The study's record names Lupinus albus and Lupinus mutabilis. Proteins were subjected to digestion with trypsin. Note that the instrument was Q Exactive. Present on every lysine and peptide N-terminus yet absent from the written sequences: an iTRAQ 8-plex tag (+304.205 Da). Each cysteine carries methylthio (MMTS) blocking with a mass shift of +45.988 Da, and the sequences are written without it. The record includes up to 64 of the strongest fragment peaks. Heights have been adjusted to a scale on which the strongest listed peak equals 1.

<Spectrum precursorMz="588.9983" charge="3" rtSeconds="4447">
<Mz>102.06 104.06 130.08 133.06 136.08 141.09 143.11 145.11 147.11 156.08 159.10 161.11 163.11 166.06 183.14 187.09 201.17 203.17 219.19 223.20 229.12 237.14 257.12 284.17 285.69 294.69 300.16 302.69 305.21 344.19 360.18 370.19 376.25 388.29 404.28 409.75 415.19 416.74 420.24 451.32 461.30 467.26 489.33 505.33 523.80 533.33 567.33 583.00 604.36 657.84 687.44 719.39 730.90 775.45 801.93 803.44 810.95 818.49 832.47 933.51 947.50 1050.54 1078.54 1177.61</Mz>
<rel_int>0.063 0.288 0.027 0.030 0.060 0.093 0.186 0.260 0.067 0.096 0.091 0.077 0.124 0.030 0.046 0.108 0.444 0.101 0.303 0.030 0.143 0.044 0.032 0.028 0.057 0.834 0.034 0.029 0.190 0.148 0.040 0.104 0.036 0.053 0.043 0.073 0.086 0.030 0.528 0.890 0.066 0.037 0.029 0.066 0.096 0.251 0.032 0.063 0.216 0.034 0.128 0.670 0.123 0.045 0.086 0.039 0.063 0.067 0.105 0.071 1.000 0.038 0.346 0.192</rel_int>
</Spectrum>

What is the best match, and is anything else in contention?
DIADLDMVHK
Estimated confidence: 0.99

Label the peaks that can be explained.
451.32 [y1]; 294.69 [y2++]; 687.44 [y3]; 818.49 [y4]; 409.75 [y4++]; 933.51 [y5]; 467.26 [y5++]; 523.80 [y6++]; 420.24 [b1]; 533.33 [b2]; 604.36 [b3]; 719.39 [b4]; 832.47 [b5]; 947.50 [b6]; 1078.54 [b7]; 1177.61 [b8]; 657.84 [b9++]; 505.33 [a2]; 1050.54 [a7]; 583.00 [p-H2O+++]; 229.12 [internal DL]; 300.16 [internal IAD]; 415.19 [internal ADLD]; 305.21 [cleaved tag]

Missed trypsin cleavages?
It has none.

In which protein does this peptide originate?
phosphomevalonate kinase (Lalb_Chr11g0066741, A0A6A4PRH8, Lupinus albus), residues 217 to 226.

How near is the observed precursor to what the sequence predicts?
The deviation from the calculated m/z of 588.9973 is +1.7 ppm.